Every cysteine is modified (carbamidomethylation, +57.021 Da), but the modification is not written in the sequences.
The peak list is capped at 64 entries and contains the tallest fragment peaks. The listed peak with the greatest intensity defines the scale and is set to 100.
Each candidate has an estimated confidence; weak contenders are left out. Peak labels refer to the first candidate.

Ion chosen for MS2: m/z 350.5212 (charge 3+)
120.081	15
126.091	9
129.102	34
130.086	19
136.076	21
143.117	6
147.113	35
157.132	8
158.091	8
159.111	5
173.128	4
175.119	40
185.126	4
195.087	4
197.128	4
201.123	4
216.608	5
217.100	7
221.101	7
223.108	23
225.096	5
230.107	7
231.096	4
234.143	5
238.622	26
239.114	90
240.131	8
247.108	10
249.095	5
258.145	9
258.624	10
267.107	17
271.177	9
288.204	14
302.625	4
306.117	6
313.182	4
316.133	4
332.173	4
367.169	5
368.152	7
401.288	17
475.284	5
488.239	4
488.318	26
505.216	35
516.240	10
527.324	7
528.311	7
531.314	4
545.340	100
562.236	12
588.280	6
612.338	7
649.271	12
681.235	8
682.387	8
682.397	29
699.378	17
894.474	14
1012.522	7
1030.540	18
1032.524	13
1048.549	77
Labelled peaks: y1-NH3 = 158.091 | internal SL-CO = 173.128 | y1 = 175.119 | internal HG = 195.087 | internal SL = 201.123 | internal Q[Deamidated]T = 231.096 | a2 = 239.114 | b2-H2O = 249.095 | internal GSL = 258.145 | b2 = 267.107 | y2-NH3 = 271.177 | y2 = 288.204 | b6-H2O++ = 316.133 | b3 = 368.152 | y3 = 401.288 | y4 = 488.318 | b4 = 505.216 | y5-H2O = 527.324 | y5-NH3 = 528.311 | y5 = 545.340 | b5 = 562.236 | b6 = 649.271 | y6 = 682.397 | y8-H2O = 894.474
Peptide candidates:
1. HQ[Deamidated]THGSLLR, probability 0.98
Modified residues: deamidation on Q2; Formula: C44H72N16O14; Calculated monoisotopic mass: 1048.5414 Da; Cleavages seen: 7 of 8; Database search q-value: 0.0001; Source protein: Basement membrane-specific heparan sulfate proteoglycan core protein (HSPG2, P98160); Order not fixed by the main ion series: H1-Q2

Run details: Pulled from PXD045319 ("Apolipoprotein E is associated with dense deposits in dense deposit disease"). The sample analysed here came from Homo sapiens. Proteins were cut into peptides with trypsin.